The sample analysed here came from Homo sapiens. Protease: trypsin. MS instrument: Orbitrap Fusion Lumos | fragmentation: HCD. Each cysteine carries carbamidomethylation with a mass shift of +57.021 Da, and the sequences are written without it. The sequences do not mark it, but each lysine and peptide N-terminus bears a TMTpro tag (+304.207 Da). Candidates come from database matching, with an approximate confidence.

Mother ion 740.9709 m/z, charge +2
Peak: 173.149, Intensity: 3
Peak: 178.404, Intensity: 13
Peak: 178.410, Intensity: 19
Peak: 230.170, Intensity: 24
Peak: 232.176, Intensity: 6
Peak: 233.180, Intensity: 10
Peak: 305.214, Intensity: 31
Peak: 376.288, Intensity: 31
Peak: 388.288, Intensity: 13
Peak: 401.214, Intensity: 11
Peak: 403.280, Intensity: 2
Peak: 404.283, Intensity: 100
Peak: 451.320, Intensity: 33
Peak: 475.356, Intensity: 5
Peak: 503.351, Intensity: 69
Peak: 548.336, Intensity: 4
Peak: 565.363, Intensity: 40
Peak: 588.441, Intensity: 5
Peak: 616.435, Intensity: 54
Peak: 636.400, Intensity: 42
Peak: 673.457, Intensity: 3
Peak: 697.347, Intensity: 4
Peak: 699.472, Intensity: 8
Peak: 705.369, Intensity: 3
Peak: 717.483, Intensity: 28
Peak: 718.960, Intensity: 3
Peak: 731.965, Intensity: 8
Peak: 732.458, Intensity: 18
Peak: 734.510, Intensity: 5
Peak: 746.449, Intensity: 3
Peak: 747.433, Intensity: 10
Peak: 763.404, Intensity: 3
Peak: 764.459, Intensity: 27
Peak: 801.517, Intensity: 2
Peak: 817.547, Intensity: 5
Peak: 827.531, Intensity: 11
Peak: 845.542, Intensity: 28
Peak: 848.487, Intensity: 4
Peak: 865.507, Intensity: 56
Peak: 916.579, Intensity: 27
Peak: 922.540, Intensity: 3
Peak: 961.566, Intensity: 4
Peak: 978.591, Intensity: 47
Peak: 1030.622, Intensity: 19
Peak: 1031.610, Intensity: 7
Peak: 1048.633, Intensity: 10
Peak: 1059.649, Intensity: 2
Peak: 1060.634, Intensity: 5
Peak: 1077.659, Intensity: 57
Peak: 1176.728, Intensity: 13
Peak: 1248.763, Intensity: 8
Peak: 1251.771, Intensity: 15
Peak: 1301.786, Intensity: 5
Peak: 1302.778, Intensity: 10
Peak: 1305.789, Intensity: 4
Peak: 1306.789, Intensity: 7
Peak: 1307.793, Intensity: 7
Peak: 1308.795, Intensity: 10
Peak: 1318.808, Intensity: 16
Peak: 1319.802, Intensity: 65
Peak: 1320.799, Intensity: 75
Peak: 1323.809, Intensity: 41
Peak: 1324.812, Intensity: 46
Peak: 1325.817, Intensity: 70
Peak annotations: 451.320 y1, 565.363 y2, 636.400 y3, 764.459 y4, 865.507 y5, 978.591 y6, 1077.659 y7, 404.283 b1, 503.351 b2, 616.435 b3, 717.483 b4, 845.542 b5, 916.579 b6, 1030.622 b7, 548.336 y2-NH3, 746.449 y4-H2O, 747.433 y4-NH3, 848.487 y5-NH3, 961.566 y6-NH3, 1059.649 y7-H2O, 1060.634 y7-NH3, 699.472 b4-H2O, 827.531 b5-H2O, 376.288 a1, 475.356 a2, 588.441 a3, 817.547 a5, 731.965 precursor-H2O 2+, 732.458 precursor-NH3 2+, 305.214 tag ion
Peptide matches:
1. VVLTQANK [99%]
PTMs: only the fixed ones | Chemical formula: C54[13C]14H119N13[15N]4O18 | Monoisotopic mass: 1479.9270 Da | Precursor error: +0.2 ppm | Intensity explained: 59% | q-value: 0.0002 | Measured neutral mass: 1479.927 Da